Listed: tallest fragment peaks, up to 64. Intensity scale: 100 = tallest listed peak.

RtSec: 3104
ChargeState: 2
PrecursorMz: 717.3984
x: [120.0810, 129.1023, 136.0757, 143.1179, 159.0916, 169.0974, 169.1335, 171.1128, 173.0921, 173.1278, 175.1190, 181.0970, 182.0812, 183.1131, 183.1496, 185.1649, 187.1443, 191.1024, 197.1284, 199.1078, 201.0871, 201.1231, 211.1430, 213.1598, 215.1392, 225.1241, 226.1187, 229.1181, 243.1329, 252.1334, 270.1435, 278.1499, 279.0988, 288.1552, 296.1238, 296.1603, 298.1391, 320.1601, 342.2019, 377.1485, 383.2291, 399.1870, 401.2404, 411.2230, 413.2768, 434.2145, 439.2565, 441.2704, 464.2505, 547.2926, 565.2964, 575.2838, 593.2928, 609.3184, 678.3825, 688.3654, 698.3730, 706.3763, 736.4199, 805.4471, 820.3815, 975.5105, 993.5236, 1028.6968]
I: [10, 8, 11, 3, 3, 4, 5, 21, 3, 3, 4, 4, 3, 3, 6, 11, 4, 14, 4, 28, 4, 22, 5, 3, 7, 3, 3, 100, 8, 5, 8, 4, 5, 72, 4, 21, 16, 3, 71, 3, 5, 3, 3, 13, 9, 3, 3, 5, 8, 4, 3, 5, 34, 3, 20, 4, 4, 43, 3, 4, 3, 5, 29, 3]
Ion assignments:
m/z 191.1024: y2 +TA
m/z 288.1552: y3 +P
m/z 401.2404: y4 +I
m/z 698.3730: y7 +PAE
m/z 993.5236: y10 +PPT
m/z 229.1181: b2 +VE
m/z 342.2019: b3 +L
m/z 441.2704: b4 +V
m/z 736.4199: b7 +PPT
m/z 173.0921: y2-H2O
m/z 270.1435: y3-H2O
m/z 383.2291: y4-H2O
m/z 975.5105: y10-H2O
m/z 201.1231: a2
m/z 413.2768: a4
m/z 169.0974: internal-PA
m/z 169.1335: internal-VP-CO
m/z 171.1128: internal-PT-CO
m/z 181.0970: internal-PT-H2O
m/z 183.1496: internal-IP-CO
m/z 185.1649: internal-LV-CO
m/z 197.1284: internal-VP
m/z 199.1078: internal-PT
m/z 201.0871: internal-AE
m/z 211.1430: internal-IP
m/z 213.1598: internal-LV
m/z 215.1392: internal-EL-CO
m/z 225.1241: internal-EL-H2O
m/z 243.1329: internal-EL
m/z 278.1499: internal-PPT-H2O
m/z 296.1603: internal-PPT
m/z 298.1391: internal-PAE
m/z 399.1870: internal-TPAE
m/z 411.2230: internal-PAEI
m/z 439.2565: internal-ELVP
m/z 464.2505: internal-PPTPA
m/z 593.2928: internal-PPTPAE
Interpretation: VELVPPTPAEIPTA
Estimated confidence: 99%
Close rivals: none found
Bond coverage: 7 of 13
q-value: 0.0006
Measured neutral mass: 1432.782 Da
Cleavage: one end was not made by the enzyme
Residues whose order the peaks leave open: V1-E2, P5-T7, P8-E10, T13-A14

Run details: Sample source (organism): Mus musculus. The sample: material: kidney mitochondrial membranes; genotype: Ndufs4 knockout (-/-); health: Leigh syndrome model; time: age 4-5 weeks. Protein cleavage by trypsin. Recorded with HCD fragmentation (instrument: Q Exactive HF).